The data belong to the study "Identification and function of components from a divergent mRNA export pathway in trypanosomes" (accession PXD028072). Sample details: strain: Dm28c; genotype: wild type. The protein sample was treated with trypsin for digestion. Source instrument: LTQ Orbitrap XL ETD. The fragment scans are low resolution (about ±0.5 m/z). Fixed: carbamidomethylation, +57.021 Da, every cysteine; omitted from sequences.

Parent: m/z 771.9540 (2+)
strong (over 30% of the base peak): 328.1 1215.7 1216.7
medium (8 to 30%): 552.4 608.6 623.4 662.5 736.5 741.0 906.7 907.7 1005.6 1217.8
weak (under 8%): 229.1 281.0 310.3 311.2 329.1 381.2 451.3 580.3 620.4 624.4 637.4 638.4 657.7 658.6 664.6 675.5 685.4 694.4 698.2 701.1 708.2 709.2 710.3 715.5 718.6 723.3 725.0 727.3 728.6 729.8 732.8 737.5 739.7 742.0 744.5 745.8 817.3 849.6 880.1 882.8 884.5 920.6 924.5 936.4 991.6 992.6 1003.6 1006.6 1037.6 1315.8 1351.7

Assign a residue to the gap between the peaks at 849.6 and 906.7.
The spacing comes out at 57.1. That corresponds to glycine (G), residue mass 57.0.

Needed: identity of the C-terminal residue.
R = arginine.

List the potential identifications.
NNVPIVGLLATYLR (0.99)

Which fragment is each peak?
m/z 1215.7: y11
m/z 1216.7: y11 13C
m/z 328.1: b3
m/z 906.7: y8
m/z 623.4: y5
m/z 736.5: y6
m/z 608.6: y11²⁺
m/z 1005.6: y9
m/z 552.4: y4
m/z 907.7: y8 13C
m/z 637.4: b6
m/z 1006.6: y9 13C
m/z 229.1: b2
m/z 737.5: y6 13C
m/z 451.3: y3
m/z 920.6: b9
m/z 849.6: y7
m/z 620.4: b6-NH3
m/z 694.4: b7
m/z 311.2: b3-NH3
m/z 624.4: y5 13C
m/z 310.3: b3-H2O
m/z 991.6: b10

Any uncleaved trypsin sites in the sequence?
None.